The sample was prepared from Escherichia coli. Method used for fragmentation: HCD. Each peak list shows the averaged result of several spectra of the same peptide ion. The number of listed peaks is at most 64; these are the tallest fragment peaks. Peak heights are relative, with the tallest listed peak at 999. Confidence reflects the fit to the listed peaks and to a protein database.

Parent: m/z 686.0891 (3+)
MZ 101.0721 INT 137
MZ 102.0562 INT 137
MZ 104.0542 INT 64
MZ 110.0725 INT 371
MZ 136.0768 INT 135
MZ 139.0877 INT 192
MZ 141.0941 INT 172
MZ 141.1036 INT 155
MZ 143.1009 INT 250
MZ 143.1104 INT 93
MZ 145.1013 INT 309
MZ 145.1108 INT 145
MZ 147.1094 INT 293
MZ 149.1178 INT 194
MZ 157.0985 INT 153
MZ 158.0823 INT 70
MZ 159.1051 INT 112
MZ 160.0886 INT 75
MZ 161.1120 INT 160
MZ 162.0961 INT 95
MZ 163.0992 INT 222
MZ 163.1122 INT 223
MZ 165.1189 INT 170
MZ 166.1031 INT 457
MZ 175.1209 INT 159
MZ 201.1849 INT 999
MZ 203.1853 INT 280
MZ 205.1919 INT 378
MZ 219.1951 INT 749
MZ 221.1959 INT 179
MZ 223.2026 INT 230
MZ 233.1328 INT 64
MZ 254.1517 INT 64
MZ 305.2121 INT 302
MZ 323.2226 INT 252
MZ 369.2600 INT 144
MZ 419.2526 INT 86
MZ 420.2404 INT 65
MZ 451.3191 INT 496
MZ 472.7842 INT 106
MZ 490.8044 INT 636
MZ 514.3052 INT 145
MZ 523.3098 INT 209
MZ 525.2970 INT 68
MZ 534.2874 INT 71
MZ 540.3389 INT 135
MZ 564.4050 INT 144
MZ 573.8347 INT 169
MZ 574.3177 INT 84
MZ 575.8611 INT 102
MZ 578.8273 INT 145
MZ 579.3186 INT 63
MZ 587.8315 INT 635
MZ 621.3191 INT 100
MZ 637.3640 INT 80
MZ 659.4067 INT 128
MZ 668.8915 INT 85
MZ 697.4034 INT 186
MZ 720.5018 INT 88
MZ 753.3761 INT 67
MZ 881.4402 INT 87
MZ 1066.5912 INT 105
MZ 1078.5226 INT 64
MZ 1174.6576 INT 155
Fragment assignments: y1 = 451.32, y2 = 564.41, y4 = 720.50, b1^2 = 369.26, b4^2 = 490.80, b5^2 = 540.34, b6^2 = 575.86, b8^2 = 668.89, b9^2 = 697.40, y9-NH3 = 1174.66, y9-NH3^2 = 587.83, whole tag = 305.21
Proposed peptides:
  (itraq8)-K(itraq8)AGN(deam)VAADGVIK(itraq8) (confidence 0.99)
Modifications: an iTRAQ 8-plex tag on the N-terminus, an iTRAQ 8-plex tag on K1, deamidation on N4 and an iTRAQ 8-plex tag on K12; Molecular formula: C70[13C]21H158N23[15N]3O26; Species: Escherichia coli; Order not shown by the fragments: A2-N4, A7-D8